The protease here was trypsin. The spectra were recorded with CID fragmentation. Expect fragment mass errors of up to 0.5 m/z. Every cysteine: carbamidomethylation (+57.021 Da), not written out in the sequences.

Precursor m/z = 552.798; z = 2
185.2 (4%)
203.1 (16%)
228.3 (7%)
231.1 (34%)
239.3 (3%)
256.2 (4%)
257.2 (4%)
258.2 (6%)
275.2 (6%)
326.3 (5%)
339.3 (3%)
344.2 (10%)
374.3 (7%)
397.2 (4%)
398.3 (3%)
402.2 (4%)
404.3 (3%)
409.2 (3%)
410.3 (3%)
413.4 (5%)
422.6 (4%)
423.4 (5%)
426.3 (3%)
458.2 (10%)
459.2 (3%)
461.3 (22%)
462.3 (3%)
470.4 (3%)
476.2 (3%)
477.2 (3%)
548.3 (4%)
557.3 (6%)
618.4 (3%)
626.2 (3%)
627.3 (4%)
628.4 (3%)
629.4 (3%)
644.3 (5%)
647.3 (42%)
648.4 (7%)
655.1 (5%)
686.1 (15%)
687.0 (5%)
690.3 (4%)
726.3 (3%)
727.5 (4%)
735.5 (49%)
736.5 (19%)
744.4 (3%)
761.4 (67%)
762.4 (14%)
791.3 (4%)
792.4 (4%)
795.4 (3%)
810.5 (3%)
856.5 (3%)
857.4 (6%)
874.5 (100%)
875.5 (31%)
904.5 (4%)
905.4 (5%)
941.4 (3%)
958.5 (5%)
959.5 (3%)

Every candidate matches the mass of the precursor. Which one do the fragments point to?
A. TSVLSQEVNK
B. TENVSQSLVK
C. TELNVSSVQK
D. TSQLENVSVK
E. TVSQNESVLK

C.

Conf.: 99%
Fragment matches: 203.1 a2, 231.1 b2, 257.2 y2-H2O, 258.2 y2-NH3, 275.2 y2, 326.3 b3-H2O, 344.2 b3, 374.3 y3, 458.2 b4, 459.2 b4 iso1, 461.3 y4, 462.3 y4 iso1, 548.3 y5, 557.3 b5, 627.3 b6-NH3, 644.3 b6, 647.3 y6, 648.4 y6 iso1, 744.4 y7-NH3, 761.4 y7, 762.4 y7 iso1, 856.5 y8-H2O, 874.5 y8, 875.5 y8 iso1, 941.4 b9-NH3, 958.5 b9, 959.5 b9 iso1